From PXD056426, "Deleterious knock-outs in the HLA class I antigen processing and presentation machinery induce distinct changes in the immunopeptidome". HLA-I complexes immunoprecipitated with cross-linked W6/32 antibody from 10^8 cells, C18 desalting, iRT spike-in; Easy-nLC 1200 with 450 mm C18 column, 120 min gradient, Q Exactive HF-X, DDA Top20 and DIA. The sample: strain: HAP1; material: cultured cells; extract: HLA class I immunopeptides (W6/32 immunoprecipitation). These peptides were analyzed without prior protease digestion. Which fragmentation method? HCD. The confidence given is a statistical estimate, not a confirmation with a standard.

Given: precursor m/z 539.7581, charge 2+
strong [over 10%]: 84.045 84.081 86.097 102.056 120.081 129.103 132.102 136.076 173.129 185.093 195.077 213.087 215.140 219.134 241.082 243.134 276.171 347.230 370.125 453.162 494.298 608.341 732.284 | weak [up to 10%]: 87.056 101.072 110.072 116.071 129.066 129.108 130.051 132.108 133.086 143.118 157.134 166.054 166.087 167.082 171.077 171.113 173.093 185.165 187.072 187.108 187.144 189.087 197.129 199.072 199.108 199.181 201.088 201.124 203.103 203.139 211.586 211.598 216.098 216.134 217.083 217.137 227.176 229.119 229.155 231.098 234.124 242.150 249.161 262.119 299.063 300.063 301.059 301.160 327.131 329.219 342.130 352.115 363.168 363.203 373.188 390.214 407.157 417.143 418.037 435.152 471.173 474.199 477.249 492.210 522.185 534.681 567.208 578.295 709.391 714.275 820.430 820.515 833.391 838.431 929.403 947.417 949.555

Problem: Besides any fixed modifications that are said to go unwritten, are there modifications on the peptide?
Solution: Yes, this peptide has cyclisation to pyroglutamate on the N-terminus.

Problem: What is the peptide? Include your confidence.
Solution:
#1 [Gln->pyro-Glu]-QEETNFKSL	very strong

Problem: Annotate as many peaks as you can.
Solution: 132.10: y1, 219.13: y2, 347.23: y3, 494.30: y4, 608.34: y5, 709.39: y6, 838.43: y7, 241.08: b2, 370.13: b3, 471.17: b4, 732.28: b6, 947.42: b8, 201.12: y2-H2O, 329.22: y3-H2O, 352.12: b3-H2O, 453.16: b4-H2O, 567.21: b5-H2O, 714.28: b6-H2O, 929.40: b8-H2O, 84.05: a1, 213.09: a2, 342.13: a3, 203.10: ET-CO internal, 216.10: TN internal, 216.13: KS internal, 231.10: ET internal, 234.12: NF-CO internal, 262.12: NF internal, 276.17: FK internal, 363.17: TNF internal, 363.20: FKS internal, 390.21: NFK internal, 477.25: NFKS internal, 492.21: ETNF internal, 84.08: imm. K-NH3, 86.10: imm. L/I, 87.06: imm. N, 101.07: imm. Q, 102.06: imm. E, 120.08: imm. F